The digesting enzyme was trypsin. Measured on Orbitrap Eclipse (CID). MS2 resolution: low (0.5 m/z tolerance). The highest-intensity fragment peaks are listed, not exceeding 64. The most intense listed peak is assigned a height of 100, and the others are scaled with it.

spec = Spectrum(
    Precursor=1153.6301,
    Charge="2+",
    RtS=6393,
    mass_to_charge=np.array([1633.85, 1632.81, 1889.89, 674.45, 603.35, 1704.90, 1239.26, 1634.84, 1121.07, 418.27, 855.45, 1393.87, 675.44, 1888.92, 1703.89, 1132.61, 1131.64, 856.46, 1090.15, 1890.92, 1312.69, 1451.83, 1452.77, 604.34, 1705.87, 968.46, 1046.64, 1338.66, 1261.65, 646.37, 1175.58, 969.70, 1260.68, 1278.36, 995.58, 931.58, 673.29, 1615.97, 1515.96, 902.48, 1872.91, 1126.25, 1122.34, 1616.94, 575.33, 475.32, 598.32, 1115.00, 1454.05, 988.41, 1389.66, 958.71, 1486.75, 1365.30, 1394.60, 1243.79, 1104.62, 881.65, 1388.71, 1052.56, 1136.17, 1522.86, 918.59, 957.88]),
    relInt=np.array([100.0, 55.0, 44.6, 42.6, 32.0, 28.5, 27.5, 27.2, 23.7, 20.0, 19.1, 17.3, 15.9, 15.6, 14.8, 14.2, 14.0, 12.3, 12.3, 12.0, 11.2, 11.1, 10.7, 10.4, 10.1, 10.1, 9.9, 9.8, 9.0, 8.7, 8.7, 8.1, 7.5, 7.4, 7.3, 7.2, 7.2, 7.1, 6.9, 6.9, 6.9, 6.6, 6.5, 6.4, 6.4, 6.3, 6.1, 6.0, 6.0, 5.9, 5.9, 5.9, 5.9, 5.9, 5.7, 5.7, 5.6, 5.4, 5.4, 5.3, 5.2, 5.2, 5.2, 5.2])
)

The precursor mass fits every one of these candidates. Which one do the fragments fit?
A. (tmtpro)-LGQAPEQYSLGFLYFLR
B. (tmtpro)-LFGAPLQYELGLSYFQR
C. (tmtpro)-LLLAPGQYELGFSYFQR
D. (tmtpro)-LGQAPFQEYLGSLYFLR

Candidate D. Series b and y, matched ions: 9 for A, 2 for B, 2 for C and 18 for D.

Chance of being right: 0.99
Peak annotations:
b1	418.27
b2	475.32
a3	575.33
y4	598.32
b3	603.35
b3 isotope	604.34
a4	646.37
b4	674.45
b4 isotope	675.44
y7	855.45
y7 isotope	856.46
b6	918.59
y8	968.46
b7	1046.64
y9	1131.64
b8	1175.58
y10	1260.68
b9	1338.66
y11	1388.71
b10	1451.83
b10 isotope	1452.77
y13	1632.81
y14	1703.89
y16	1888.92